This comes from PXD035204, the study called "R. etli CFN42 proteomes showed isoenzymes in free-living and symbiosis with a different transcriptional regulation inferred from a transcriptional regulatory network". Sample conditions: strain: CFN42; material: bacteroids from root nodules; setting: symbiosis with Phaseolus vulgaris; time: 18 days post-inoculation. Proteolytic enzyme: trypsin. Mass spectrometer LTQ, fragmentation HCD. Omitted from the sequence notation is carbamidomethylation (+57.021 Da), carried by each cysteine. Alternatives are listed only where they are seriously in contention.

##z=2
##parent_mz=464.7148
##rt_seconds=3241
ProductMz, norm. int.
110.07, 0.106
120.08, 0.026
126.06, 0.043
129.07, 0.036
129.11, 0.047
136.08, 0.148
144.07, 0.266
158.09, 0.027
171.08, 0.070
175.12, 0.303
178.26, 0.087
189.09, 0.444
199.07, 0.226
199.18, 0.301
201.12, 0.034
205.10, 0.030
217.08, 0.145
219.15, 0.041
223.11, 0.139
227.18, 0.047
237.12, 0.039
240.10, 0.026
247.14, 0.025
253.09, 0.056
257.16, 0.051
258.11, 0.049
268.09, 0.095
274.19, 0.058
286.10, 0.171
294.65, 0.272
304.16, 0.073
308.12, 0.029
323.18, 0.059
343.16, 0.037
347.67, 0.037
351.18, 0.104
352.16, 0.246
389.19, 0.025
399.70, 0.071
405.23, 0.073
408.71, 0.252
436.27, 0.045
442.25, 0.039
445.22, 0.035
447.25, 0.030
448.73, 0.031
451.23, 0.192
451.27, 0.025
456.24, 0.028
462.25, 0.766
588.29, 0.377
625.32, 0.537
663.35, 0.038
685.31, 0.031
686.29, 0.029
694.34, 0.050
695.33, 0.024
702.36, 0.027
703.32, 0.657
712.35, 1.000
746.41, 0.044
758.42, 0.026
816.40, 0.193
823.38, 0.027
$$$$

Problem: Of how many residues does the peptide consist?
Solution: It contains 8 residues.

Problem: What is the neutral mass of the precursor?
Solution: It comes to 927.415 Da, via (m/z − 1.00728) × 2.

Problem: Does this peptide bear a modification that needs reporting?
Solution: The answer is no.

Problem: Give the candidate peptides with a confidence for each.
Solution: DTSYGMVR, 0.99

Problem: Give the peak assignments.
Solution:
175.12 y1
274.19 y2
405.23 y3
462.25 y4
625.32 y5
712.35 y6
217.08 b2
158.09 y1-NH3
257.16 y2-NH3
445.22 y4-NH3
694.34 y6-H2O
695.33 y6-NH3
347.67 y6-H2O++
199.07 b2-H2O
286.10 b3-H2O
189.09 a2
308.12 internal SYG
136.08 imm. Y
Probably co-isolated: LLDHFER, 2+, precursor 465.25. Ions: b2 227.18, y2 304.16, y3 451.23, y4 588.29, y5 703.32, y6 816.40